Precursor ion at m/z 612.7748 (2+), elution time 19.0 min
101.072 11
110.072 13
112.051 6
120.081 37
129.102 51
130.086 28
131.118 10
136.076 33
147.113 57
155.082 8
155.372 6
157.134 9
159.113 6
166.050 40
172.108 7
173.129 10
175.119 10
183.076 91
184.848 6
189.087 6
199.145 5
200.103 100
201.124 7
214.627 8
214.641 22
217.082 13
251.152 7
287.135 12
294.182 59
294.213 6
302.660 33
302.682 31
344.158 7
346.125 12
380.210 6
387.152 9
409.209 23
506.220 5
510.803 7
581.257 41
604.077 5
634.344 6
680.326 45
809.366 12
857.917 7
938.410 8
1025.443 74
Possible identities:
1. AQSEEVGDDFK (almost certain, 99%)
Modifications: none; Calculated mass: 1223.5306 Da; Precursor mass error: +3.6 ppm; Share of listed intensity explained: 69%; Cleavages seen: 8 of 10; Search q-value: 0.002; Precursor neutral mass: 1223.535 Da; Stretches of unproven order: A1-Q2, G7-D8
Peak identities: 101.072 is imm(Q), 120.081 is imm(F), 129.102 is y1-H2O, 130.086 is y1-NH3, 147.113 is y1, 172.108 is a2, 183.076 is b2-NH3, 189.087 is int. SE-CO, 200.103 is b2, 217.082 is int. SE, 287.135 is b3, 294.182 is y2, 346.125 is int. SEE, 387.152 is int. VGDD, 409.209 is y3, 506.220 is y4-H2O, 581.257 is y5, 680.326 is y6, 809.366 is y7, 938.410 is y8, 1025.443 is y9

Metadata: The sample: organism: mouse gut metagenome; material: faeces. The digestion used trypsin. How were the spectra acquired? On Q Exactive HF, using HCD.